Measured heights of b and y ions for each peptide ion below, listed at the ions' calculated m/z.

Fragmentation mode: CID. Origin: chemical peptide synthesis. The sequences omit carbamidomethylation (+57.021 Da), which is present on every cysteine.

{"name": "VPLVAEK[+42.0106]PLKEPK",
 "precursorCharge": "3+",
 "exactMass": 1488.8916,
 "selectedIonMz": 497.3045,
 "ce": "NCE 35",
 "MZ": [197.128, 244.166, 251.155, 310.213, 356.224, 373.208, 409.281, 441.276, 480.318, 505.798, 541.316, 559.353, 590.850, 609.361, 614.387, 623.874, 647.392, 672.400, 695.919, 711.440, 779.466],
 "ab": [7, 29, 7, 12, 5, 5, 12, 17, 31, 5, 45, 10, 52, 5, 14, 67, 100, 12, 62, 7, 5],
 "label": ["b2", "y2", "y4++", "b3", "y6++", "y3", "b4", "y7++", "b5", "y8++", "y9++", "b10++", "y10++", "b6", "y5", "b11++", "y11++", "b12++", "y12++", "y6", "b7"]}

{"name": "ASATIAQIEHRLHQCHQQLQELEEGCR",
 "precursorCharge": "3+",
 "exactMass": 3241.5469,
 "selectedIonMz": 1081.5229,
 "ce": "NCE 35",
 "MZ": [331.161, 382.174, 392.171, 444.245, 510.724, 511.767, 515.282, 521.214, 589.817, 631.296, 643.341, 646.359, 650.256, 695.325, 714.889, 756.425, 763.340, 763.854, 778.918, 843.870, 858.934, 892.383, 927.463, 976.429, 991.492, 1020.441, 1022.527, 1032.971, 1055.522, 1111.021, 1112.064, 1133.526, 1176.093, 1178.628, 1179.551, 1240.614, 1244.072, 1261.584, 1291.712, 1297.156, 1300.614, 1361.677, 1364.643, 1389.643, 1400.162, 1426.199, 1428.771, 1456.704, 1507.228, 1526.702, 1534.725, 1542.746, 1556.829, 1686.732, 1716.860, 1814.791, 1853.919],
 "ab": [2, 1, 16, 2, 2, 2, 3, 30, 3, 2, 7, 5, 16, 3, 23, 8, 29, 17, 24, 9, 2, 28, 27, 55, 51, 29, 19, 35, 53, 15, 60, 31, 44, 20, 100, 29, 27, 31, 28, 8, 50, 69, 33, 31, 90, 70, 28, 22, 16, 20, 6, 6, 8, 15, 2, 3, 3],
 "label": ["b4", "y6++", "y3", "b5", "y8++", "b10++", "b6", "y4", "b11++", "y10++", "b7", "b12++", "y5", "y11++", "b13++", "b8", "y6", "y12++", "b14++", "y13++", "b15++", "y7", "b16++", "y15++", "b17++", "y8", "b10", "y16++", "b18++", "y17++", "b19++", "y9", "b20++", "b11", "y18++", "b21++", "y19++", "y10", "b12", "b22++", "y20++", "b23++", "y21++", "y11", "y22++", "b24++", "b13", "y23++", "y24++", "y12", "b26++", "y25++", "b14", "y13", "b15", "y14", "b16"]}

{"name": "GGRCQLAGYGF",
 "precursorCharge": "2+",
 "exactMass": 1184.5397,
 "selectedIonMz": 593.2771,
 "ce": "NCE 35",
 "MZ": [223.108, 280.124, 336.666, 386.171, 431.182, 443.193, 482.227, 510.738, 514.230, 536.256, 559.241, 564.766, 627.314, 672.325, 743.362, 800.383, 963.447, 1020.468],
 "ab": [9, 1, 1, 5, 3, 13, 27, 63, 9, 7, 5, 100, 4, 13, 20, 7, 14, 6],
 "label": ["y2", "b5++", "b6++", "y3", "b4", "y4", "b9++", "b10++", "y5", "y9++", "b5", "y10++", "y6", "b6", "b7", "b8", "b9", "b10"]}

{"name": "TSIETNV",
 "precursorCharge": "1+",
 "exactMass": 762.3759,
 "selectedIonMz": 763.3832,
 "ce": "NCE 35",
 "MZ": [302.171, 333.177, 431.214, 462.219, 532.261, 575.304, 646.304],
 "ab": [4, 24, 45, 32, 63, 38, 100],
 "label": ["b3", "y3", "b4", "y4", "b5", "y5", "b6"]}

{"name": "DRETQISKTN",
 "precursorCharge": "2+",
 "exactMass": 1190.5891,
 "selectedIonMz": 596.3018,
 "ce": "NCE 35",
 "MZ": [234.108, 272.135, 345.693, 362.203, 401.178, 415.704, 449.235, 479.751, 502.226, 530.275, 538.788, 562.320, 630.284, 690.378, 743.368, 791.426, 830.400, 920.468, 958.495],
 "ab": [6, 4, 4, 6, 8, 4, 25, 12, 8, 79, 100, 10, 17, 2, 79, 8, 56, 4, 60],
 "label": ["y2", "b2", "y6++", "y3", "b3", "b7++", "y4", "b8++", "b4", "b9++", "y9++", "y5", "b5", "y6", "b6", "y7", "b7", "y8", "b8"]}

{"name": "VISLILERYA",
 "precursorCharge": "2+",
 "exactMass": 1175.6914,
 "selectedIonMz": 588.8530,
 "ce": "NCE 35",
 "MZ": [213.160, 253.118, 300.192, 409.219, 413.276, 439.261, 462.797, 482.777, 526.360, 538.262, 539.319, 544.329, 639.444, 651.346, 764.430, 768.487, 877.514, 924.588, 964.546, 1087.651],
 "ab": [9, 25, 5, 24, 16, 2, 100, 7, 40, 49, 10, 78, 23, 66, 30, 11, 8, 93, 43, 4],
 "label": ["b2", "y2", "b3", "y3", "b4", "y7++", "b8++", "y8++", "b5", "y4", "y9++", "b9++", "b6", "y5", "y6", "b7", "y7", "b8", "y8", "b9"]}

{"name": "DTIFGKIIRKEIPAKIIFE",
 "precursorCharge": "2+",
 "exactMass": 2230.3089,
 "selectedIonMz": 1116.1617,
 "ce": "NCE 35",
 "MZ": [534.256, 649.392, 651.382, 662.351, 707.924, 720.429, 756.451, 775.435, 791.969, 817.482, 849.537, 856.017, 878.048, 888.519, 912.559, 930.566, 951.582, 969.101, 1008.124, 1042.635, 1044.620, 1058.648, 1059.609, 1172.715, 1187.703, 1301.758, 1343.805, 1414.842, 1456.889, 1511.894, 1569.973, 1582.932, 1711.026, 1755.089],
 "ab": [1, 3, 1, 1, 3, 2, 2, 4, 7, 25, 2, 23, 4, 4, 54, 9, 7, 100, 4, 86, 6, 24, 21, 9, 4, 26, 5, 65, 5, 1, 5, 4, 3, 1],
 "label": ["b5", "y5", "b11++", "b6", "b12++", "y6", "b13++", "b7", "b14++", "y7", "y14++", "b15++", "y15++", "b8", "b16++", "y8", "y16++", "b17++", "y17++", "b18++", "b9", "y18++", "y9", "b10", "y10", "b11", "y11", "b12", "y12", "b13", "y13", "b14", "b15", "y15"]}

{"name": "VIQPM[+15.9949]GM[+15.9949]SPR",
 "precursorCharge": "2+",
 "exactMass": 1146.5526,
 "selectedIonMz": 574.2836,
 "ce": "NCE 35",
 "MZ": [213.160, 272.172, 341.218, 355.652, 359.204, 404.178, 468.207, 524.749, 563.261, 710.296, 789.363, 807.349, 935.407],
 "ab": [10, 2, 33, 3, 5, 17, 38, 3, 5, 1, 2, 100, 8],
 "label": ["b2", "y2", "b3", "y6++", "y3", "y7++", "y8++", "y9++", "y5", "y6", "b7", "y7", "y8"]}

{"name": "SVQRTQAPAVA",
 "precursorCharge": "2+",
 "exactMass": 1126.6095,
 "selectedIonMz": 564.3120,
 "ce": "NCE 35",
 "MZ": [189.123, 357.213, 428.250, 470.254, 471.267, 519.788, 556.309, 700.374, 771.411, 813.458, 939.501, 941.516],
 "ab": [1, 18, 5, 15, 7, 100, 6, 7, 28, 1, 6, 2],
 "label": ["y2", "y4", "y5", "b9++", "b4", "b10++", "y6", "b6", "b7", "y8", "b9", "y9"]}